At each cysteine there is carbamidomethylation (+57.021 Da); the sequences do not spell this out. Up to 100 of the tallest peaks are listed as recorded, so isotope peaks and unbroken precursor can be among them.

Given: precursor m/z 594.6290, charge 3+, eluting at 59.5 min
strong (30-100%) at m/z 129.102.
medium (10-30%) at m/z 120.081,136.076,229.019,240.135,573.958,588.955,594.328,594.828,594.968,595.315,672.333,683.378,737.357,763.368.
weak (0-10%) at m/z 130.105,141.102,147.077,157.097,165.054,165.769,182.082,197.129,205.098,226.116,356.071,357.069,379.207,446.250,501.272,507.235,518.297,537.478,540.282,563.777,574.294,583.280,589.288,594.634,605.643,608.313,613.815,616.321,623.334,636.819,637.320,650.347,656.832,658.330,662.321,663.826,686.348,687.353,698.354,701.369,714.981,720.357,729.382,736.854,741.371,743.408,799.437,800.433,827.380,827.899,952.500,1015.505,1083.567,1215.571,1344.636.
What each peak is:
y1: 182.082
y11^2+: 698.354
y13^2+: 827.380
b8: 1015.505
b10^2+: 636.819
b11^2+: 672.333
b12^2+: 736.854
y2-NH3^2+: 147.077
b2-H2O: 240.135
b9-NH3^2+: 563.777
b11-NH3^2+: 663.826
p-NH3^3+: 588.955
immonium Y: 136.076
p-NH3^3+ 13C: 589.288
b10^2+ 13C: 637.320
Best candidate: KEEIERMVQEAEKY
Confidence: high, 99%
Could also be: none close
Modifications: none; Elemental formula: C76H124N20O27S; Theoretical neutral mass: 1780.8665 Da; Mass error: -0.8 ppm; Source protein: Heat shock 70 kDa protein 1A (HSPA1A, P0DMV8); Position in protein: 512-525; Neutral mass: 1780.865 Da

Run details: The sample was sourced from Homo sapiens. Proteins were proteolysed with Lys-N. How were the spectra acquired? On Orbitrap Eclipse, using HCD.